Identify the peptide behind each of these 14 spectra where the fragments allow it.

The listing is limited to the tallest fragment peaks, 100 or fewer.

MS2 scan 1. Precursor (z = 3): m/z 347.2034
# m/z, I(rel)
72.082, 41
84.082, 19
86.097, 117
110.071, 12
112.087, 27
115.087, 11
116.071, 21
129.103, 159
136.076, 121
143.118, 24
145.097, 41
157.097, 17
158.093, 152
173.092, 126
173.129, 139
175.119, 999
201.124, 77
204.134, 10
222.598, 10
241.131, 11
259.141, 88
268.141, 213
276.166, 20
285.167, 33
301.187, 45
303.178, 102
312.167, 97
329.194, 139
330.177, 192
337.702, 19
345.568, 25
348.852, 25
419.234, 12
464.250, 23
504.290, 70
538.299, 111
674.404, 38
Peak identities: -
Best hit: no peptide assigned
Measured neutral mass: 1038.588 Da

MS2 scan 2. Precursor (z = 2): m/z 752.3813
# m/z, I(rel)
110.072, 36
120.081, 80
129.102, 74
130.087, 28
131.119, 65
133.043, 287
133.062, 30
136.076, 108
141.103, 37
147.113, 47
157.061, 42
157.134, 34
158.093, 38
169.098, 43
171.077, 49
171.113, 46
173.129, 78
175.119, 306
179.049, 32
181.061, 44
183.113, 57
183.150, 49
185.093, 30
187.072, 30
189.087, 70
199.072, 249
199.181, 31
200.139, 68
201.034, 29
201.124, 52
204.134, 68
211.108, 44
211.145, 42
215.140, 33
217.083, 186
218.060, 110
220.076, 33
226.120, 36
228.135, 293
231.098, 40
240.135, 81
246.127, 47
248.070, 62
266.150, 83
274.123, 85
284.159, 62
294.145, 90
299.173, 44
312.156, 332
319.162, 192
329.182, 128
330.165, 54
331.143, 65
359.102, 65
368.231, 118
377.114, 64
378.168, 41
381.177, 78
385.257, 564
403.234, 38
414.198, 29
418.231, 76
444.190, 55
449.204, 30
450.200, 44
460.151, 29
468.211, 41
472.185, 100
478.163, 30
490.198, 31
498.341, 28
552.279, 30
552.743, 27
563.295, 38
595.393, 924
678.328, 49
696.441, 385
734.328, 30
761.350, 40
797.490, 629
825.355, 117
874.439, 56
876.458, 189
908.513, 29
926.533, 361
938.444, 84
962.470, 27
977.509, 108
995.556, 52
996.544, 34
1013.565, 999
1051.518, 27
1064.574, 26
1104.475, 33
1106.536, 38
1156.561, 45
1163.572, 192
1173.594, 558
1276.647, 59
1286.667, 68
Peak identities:
* 133.043 = immonium C(cam)
* 158.093 = y1-17
* 173.129 = internal SL-28
* 175.119 = y1
* 183.113 = internal SL-18
* 183.150 = internal PL-28
* 189.087 = a2
* 199.072 = b2-18
* 201.124 = internal SL
* 211.145 = internal PL
* 217.083 = b2
* 220.076 = internal C[+57.0215]S-28
* 231.098 = internal ET
* 246.127 = internal LC[+57.0215]-28
* 248.070 = internal C[+57.0215]S
* 274.123 = internal LC[+57.0215]
* 312.156 = b3-18
* 330.165 = b3
* 359.102 = internal C[+57.0215]SE-18
* 368.231 = y3-17
* 377.114 = internal C[+57.0215]SE
* 385.257 = y3
* 472.185 = b4-18
* 478.163 = internal C[+57.0215]SET
* 490.198 = b4
* 498.341 = y4
* 595.393 = y5
* 696.441 = y6
* 797.490 = y7
* 926.533 = y8
* 995.556 = y9-18
* 996.544 = y9-17
* 1013.565 = y9
* 1156.561 = y10-17
* 1173.594 = y10
Best hit: ESLC[+57.0215]SETTPLPIR as its M+1 isotope, 90%
Calculated monoisotopic mass: 1501.7446 Da
Measured neutral mass: 1502.748 Da (M+1 peak)
Stretches of unproven order: E1-S2, P11-I12

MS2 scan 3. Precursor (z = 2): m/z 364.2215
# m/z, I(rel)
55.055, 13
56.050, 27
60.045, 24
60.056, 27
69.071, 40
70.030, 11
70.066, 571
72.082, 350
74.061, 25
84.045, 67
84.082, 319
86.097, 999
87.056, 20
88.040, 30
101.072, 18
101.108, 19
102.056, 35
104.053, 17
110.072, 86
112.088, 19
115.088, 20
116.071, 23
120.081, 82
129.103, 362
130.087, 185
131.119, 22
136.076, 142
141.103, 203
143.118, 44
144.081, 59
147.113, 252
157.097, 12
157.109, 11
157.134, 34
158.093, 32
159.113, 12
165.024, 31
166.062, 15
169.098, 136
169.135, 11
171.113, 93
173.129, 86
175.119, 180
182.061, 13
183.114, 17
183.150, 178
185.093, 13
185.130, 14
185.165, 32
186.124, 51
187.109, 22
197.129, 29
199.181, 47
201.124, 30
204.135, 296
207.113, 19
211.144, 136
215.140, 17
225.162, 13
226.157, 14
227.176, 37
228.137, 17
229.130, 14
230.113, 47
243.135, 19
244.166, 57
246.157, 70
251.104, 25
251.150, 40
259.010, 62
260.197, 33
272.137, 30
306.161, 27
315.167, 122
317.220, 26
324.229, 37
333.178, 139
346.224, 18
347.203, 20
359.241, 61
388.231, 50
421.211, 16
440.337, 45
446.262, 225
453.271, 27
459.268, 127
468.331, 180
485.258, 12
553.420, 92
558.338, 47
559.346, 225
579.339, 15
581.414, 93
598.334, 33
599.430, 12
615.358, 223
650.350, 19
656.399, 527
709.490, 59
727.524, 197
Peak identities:
* 70.066 = immonium P
* 84.045 = immonium E-18
* 84.082 = immonium K-17
* 86.097 = immonium L/I
* 101.108 = immonium K
* 102.056 = immonium E
* 129.103 = y1-18
* 130.087 = y1-17
* 141.103 = a2
* 147.113 = y1
* 169.098 = b2
* 183.150 = internal PL-28
* 186.124 = y2-18
* 187.109 = y2-17
* 199.181 = internal LI-28
* 204.135 = y2
* 211.144 = internal PL
* 215.140 = internal IE-28
* 227.176 = internal LI
* 243.135 = internal IE
* 315.167 = y3-18
* 324.229 = internal PLI
* 333.178 = y3
* 446.262 = y4
* 453.271 = internal PLIE
* 559.346 = y5
* 656.399 = y6
Best hit: APLIEGK, 95%
Calculated monoisotopic mass: 726.4276 Da
From protein: Methyltransferase (SMACR_02092, A0A8S8ZKD6)
Species: Sordaria macrospora
Measured neutral mass: 726.428 Da
Stretches of unproven order: none

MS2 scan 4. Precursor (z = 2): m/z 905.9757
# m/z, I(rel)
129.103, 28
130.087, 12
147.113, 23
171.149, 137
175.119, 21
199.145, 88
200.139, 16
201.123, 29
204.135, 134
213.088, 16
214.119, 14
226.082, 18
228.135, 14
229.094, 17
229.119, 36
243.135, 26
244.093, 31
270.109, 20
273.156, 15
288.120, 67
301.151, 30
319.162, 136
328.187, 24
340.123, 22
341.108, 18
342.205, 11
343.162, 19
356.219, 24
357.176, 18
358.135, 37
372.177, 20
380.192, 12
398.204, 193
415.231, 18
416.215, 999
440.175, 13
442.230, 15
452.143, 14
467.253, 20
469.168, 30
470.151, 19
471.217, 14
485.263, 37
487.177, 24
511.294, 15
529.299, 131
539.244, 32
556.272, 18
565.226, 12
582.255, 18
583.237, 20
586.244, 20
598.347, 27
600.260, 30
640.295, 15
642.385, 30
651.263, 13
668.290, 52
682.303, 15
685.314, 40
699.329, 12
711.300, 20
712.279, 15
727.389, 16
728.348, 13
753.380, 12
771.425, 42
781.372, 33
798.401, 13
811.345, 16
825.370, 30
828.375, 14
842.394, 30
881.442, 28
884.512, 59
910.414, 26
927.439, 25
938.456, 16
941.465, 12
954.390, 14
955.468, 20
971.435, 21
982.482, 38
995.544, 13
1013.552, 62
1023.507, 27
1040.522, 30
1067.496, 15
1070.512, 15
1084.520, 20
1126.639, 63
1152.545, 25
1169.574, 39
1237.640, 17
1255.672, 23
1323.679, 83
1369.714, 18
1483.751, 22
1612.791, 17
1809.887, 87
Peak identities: -
Best hit: unassigned
Measured neutral mass: 1809.937 Da

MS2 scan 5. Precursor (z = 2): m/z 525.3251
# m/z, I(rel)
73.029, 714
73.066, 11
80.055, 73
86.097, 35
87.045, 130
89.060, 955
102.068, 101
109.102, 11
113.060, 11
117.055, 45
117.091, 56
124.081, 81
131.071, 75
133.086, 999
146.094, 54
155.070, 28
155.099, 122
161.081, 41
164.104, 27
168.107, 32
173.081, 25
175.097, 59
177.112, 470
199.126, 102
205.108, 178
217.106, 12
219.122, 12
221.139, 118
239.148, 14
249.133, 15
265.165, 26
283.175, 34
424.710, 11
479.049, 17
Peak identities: -
Best hit: no confident match
Measured neutral mass: 1048.636 Da

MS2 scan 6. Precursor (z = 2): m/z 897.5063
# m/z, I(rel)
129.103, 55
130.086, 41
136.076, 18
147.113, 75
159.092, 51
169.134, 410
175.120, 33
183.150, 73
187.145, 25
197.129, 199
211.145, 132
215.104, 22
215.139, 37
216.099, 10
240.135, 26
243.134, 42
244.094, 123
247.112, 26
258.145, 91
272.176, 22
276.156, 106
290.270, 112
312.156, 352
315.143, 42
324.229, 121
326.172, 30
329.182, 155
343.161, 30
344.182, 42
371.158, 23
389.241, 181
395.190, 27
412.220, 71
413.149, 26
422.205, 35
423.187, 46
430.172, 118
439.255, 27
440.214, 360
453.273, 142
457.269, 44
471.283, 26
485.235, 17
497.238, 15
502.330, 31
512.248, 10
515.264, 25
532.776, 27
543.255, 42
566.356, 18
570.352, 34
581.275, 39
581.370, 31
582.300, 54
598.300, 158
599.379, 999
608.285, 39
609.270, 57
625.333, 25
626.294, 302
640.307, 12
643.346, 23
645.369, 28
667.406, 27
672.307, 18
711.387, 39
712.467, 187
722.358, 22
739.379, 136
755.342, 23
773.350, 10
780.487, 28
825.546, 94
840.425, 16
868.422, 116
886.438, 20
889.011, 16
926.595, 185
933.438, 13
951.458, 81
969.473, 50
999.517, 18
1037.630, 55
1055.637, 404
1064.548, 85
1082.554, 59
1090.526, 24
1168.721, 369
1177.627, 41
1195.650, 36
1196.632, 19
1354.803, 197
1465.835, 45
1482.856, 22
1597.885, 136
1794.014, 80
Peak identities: -
Best hit: unassigned
Measured neutral mass: 1792.998 Da

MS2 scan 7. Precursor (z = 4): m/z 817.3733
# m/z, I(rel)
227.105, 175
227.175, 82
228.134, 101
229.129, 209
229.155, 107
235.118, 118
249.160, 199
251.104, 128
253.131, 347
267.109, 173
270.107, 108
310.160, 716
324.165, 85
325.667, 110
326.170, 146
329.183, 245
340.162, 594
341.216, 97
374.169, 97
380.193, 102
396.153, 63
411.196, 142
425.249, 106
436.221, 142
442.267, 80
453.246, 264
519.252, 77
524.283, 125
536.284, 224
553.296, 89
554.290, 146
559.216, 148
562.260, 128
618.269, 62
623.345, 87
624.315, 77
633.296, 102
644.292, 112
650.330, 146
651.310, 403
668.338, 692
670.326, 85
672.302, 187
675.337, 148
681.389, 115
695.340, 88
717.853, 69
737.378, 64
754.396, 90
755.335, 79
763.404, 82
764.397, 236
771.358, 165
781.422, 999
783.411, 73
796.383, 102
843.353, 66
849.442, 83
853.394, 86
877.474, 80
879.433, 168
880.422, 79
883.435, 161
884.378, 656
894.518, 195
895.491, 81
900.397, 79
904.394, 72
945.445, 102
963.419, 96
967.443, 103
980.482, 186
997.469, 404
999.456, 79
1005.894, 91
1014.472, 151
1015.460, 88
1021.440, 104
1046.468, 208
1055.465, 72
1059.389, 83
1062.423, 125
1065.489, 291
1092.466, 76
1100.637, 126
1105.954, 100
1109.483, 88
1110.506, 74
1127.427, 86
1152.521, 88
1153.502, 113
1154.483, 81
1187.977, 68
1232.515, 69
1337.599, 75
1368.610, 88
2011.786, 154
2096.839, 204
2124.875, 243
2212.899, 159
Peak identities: -
Best hit: no peptide assigned
Measured neutral mass: 3265.464 Da

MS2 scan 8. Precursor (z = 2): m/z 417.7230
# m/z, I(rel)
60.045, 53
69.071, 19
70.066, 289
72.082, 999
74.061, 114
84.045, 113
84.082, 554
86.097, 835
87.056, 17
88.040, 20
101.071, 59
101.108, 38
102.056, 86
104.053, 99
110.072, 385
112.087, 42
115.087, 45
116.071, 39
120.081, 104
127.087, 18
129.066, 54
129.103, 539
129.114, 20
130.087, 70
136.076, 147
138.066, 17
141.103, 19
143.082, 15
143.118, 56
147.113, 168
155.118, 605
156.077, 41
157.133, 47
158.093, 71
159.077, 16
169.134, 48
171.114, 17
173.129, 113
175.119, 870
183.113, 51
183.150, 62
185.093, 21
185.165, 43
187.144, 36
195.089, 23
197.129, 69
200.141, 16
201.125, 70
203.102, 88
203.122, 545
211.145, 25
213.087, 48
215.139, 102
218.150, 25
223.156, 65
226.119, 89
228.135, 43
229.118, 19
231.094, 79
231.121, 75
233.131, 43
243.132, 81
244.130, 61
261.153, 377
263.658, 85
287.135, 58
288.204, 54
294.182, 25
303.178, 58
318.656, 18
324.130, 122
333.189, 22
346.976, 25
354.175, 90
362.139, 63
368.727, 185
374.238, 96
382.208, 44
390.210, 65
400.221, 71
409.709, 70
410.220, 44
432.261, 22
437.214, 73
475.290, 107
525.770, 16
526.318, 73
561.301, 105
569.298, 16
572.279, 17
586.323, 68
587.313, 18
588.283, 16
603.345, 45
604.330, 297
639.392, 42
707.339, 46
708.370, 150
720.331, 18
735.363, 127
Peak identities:
* 72.082 = immonium V
* 74.061 = immonium T
* 84.045 = immonium E-18
* 84.082 = immonium K-17
* 86.097 = immonium L/I
* 87.056 = immonium N
* 101.108 = immonium K
* 102.056 = immonium E
* 104.053 = immonium M
* 129.103 = y1-18
* 130.087 = y1-17
* 147.113 = y1
* 203.122 = a2
* 244.130 = y2-17
* 261.153 = y2
* 362.139 = internal MET
* 374.238 = y3
* 475.290 = y4
* 586.323 = y5-18
* 587.313 = y5-17
* 604.330 = y5
* 735.363 = y6
Best hit: VMETLNK, 95%
Calculated monoisotopic mass: 833.4317 Da
From protein: Eukaryotic translation initiation factor 3 subunit C (NIP1, A0A8S8ZJD4)
Species: Sordaria macrospora
Measured neutral mass: 833.431 Da
Stretches of unproven order: none

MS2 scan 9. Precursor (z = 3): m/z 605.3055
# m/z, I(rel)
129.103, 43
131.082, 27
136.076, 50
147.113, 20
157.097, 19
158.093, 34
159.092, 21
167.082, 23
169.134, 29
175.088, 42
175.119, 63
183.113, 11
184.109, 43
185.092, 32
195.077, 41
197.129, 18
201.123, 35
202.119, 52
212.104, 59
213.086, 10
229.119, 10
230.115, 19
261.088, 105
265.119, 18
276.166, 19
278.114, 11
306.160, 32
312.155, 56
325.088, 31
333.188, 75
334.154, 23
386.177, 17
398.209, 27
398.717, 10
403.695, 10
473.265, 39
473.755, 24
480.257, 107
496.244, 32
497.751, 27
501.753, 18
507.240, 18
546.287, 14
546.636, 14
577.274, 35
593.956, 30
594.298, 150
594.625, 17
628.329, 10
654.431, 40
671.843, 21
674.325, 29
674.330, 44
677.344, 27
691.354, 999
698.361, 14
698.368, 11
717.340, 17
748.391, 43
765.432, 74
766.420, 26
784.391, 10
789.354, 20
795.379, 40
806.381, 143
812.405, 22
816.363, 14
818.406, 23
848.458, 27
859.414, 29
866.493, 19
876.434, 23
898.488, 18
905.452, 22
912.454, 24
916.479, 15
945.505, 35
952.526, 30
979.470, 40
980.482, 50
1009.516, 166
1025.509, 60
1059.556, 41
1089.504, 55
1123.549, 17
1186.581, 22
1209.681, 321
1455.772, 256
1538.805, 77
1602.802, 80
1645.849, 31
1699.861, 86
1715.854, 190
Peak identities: -
Best hit: none found
Measured neutral mass: 1812.895 Da

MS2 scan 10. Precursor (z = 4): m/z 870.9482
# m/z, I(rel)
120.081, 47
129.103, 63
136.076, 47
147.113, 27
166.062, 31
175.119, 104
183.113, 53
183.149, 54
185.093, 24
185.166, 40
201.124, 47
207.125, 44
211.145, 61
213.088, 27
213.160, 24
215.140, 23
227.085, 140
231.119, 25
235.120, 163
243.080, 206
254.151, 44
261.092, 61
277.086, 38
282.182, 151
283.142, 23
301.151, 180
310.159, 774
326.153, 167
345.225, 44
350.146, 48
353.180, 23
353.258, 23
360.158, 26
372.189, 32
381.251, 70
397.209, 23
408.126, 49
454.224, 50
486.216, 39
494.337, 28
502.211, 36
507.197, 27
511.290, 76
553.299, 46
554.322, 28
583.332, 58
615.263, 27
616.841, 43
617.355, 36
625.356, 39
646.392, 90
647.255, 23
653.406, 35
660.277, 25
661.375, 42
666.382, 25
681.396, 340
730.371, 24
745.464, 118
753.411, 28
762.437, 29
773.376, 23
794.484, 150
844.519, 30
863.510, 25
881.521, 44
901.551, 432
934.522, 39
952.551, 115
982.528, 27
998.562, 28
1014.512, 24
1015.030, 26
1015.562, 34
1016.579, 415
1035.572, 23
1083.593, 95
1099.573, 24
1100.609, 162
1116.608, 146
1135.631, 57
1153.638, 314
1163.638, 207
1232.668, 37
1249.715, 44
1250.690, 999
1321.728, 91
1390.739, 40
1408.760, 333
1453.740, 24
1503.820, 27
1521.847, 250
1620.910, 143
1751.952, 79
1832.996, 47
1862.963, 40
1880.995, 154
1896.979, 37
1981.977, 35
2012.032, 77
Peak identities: -
Best hit: no peptide assigned
Measured neutral mass: 3479.764 Da

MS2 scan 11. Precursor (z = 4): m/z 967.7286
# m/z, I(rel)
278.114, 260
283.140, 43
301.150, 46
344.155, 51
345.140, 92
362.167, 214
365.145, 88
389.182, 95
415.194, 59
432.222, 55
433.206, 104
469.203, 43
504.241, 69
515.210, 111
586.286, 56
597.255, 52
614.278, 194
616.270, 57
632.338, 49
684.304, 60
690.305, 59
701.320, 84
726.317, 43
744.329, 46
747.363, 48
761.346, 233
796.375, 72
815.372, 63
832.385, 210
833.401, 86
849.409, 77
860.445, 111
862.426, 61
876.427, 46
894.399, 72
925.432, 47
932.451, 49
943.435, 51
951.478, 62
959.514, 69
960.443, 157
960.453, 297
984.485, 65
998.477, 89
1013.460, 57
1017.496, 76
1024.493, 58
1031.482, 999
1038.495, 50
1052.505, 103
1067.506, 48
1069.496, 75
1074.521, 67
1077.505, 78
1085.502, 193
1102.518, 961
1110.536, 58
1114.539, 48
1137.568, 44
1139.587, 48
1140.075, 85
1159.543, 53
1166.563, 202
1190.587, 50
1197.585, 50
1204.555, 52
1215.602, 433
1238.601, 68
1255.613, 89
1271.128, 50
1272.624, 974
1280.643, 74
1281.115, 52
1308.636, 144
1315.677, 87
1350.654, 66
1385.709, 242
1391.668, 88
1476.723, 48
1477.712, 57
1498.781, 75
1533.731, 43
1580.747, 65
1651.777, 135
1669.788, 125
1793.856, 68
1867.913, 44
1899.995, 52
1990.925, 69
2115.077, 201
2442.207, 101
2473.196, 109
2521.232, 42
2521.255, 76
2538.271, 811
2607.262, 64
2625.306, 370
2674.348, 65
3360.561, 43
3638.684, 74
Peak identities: -
Best hit: no peptide assigned
Measured neutral mass: 3866.885 Da

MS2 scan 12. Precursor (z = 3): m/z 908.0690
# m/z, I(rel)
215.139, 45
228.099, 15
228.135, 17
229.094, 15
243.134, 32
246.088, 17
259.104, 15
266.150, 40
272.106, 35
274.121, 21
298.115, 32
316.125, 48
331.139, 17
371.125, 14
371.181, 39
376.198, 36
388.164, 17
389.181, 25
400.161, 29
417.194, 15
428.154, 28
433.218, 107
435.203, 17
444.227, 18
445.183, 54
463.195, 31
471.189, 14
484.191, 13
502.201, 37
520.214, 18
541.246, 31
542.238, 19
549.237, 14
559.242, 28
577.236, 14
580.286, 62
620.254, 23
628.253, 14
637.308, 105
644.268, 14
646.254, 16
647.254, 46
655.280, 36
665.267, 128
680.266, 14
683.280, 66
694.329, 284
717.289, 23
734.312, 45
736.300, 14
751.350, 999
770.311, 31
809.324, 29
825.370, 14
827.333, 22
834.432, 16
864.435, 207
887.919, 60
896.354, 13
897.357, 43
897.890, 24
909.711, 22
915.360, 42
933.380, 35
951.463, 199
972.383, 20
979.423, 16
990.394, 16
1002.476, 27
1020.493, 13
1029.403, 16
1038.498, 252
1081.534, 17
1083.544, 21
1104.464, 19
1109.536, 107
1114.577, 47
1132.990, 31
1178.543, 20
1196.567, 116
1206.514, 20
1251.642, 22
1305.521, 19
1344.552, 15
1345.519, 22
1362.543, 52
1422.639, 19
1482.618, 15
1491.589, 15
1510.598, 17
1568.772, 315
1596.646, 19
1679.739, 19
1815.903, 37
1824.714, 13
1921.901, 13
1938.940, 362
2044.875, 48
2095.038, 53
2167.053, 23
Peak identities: -
Best hit: no confident match
Measured neutral mass: 2721.185 Da

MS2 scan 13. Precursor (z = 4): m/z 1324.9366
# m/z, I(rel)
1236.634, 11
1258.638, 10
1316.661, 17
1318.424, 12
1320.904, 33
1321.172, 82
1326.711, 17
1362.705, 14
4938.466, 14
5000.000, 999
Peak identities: -
Best hit: none found
Measured neutral mass: 5295.717 Da

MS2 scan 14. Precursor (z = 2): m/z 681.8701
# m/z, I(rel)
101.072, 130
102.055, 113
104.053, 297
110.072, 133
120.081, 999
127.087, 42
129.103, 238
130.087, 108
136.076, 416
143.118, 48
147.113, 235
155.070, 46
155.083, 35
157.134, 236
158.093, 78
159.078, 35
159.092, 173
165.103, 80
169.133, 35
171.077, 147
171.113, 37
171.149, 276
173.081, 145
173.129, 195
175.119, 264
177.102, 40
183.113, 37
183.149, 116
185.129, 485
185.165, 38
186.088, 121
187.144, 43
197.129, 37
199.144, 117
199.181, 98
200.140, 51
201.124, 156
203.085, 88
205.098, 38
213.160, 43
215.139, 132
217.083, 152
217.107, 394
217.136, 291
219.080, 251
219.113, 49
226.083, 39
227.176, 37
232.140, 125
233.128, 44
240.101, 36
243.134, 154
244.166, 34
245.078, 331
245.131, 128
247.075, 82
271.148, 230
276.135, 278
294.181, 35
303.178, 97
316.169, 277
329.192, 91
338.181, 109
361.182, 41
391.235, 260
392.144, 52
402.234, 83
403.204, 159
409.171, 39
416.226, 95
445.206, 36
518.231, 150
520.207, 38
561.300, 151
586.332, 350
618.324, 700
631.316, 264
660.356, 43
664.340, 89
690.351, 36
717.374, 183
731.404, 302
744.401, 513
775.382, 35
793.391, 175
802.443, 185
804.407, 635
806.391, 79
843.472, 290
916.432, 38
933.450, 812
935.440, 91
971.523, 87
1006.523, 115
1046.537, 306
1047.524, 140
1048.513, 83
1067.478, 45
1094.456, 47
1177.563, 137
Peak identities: -
Best hit: unknown
Measured neutral mass: 1361.726 Da

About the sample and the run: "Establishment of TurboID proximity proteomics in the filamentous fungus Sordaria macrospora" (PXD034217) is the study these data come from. The sample originates from Sordaria macrospora. Enzyme used for proteolysis: trypsin. Recorded on Q Exactive HF. Fragment m/z values are singly charged equivalents where a charge could be assigned, and as recorded otherwise.